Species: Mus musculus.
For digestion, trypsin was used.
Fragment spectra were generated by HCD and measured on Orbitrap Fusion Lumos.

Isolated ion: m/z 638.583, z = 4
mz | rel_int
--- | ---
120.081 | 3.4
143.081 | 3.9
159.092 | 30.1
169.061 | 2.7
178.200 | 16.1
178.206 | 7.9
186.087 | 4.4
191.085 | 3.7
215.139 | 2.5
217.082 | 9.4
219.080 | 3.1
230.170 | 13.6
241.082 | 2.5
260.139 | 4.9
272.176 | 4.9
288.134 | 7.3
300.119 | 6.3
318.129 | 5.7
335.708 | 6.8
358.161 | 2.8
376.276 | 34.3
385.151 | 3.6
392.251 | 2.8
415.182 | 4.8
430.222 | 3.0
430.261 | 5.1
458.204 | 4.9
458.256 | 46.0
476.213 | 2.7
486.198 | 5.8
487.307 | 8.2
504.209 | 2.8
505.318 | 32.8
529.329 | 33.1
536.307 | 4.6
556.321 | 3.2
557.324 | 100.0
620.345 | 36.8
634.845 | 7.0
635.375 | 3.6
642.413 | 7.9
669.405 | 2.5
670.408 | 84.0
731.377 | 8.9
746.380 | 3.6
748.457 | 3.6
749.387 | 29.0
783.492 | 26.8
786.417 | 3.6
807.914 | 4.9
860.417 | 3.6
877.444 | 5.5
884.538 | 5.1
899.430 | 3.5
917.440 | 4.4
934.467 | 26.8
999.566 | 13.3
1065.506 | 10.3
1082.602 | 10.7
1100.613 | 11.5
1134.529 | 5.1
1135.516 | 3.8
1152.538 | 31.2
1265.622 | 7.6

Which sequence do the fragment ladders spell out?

A neutral mass of 2550.303 Da follows from the precursor at m/z 638.583 with charge 4+.

y ions: C-terminus first, starting mass water plus a proton (19.018):
y1 376.276: +357.258 = K(+229.16)
y2 505.318: +129.042 = E
y3 620.345: +115.027 = D
y4 749.387: +129.042 = E
y5 877.444: +128.057 = Q
y6 934.467: +57.023 = G
y7 1065.506: +131.039 = M
y8 1152.538: +87.032 = S
y9 1265.622: +113.084 = L/I
Spacing between the final y ion and MH+: 1285.69 = a gap of unknown composition

b series, reading in from the N-terminus, initial value a proton (1.007):
b(n) 458.256: +457.249 = possibly M + P, or N + N, after taking off the terminal +229.16 (order not shown)
b(n) 557.324: +99.068 = V
b(n) 670.408: +113.084 = L/I
b(n) 783.492: +113.084 = L/I
b(n) 884.538: +101.046 = T
b(n) 999.566: +115.028 = D
b(n) 1100.613: +101.047 = T

b 1100.613 plus y 1265.622 differs from the neutral mass plus two protons by 186.08 = W

That gives [457.249 Da]VLLTDTWLSMGQEDEK[TMT6plex]; these steps do not settle the rest. Read L as L or I.

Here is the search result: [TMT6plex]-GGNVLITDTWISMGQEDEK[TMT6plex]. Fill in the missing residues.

- [TMT6plex]-GGN: calculated 457.249, observed 457.249
The whole peptide comes to 2550.304 Da, against 2550.303 measured.

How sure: confident
Annotation: 376.276 is y1 | 505.318 is y2 | 620.345 is y3 | 749.387 is y4 | 877.444 is y5 | 934.467 is y6 | 1065.506 is y7 | 1152.538 is y8 | 1265.622 is y9 | 458.256 is b3 | 557.324 is b4 | 670.408 is b5 | 783.492 is b6 | 884.538 is b7 | 999.566 is b8 | 1100.613 is b9 | 487.307 is y2-H2O | 731.377 is y4-H2O | 860.417 is y5-NH3 | 430.222 is y5-H2O 2+ | 917.440 is y6-NH3 | 1134.529 is y8-H2O | 1135.516 is y8-NH3 | 1082.602 is b9-H2O | 430.261 is a3 | 529.329 is a4 | 642.413 is a5 | 186.087 is int(GQ) | 191.085 is int(SM-CO) | 215.139 is int(IT) | 217.082 is int(TD) | 219.080 is int(SM) | 260.139 is int(TW-CO) | 288.134 is int(TW) | 300.119 is int(TDT-H2O) | 318.129 is int(TDT) | 504.209 is int(TDTW) | 159.092 is imm. W | 230.170 is cleaved tag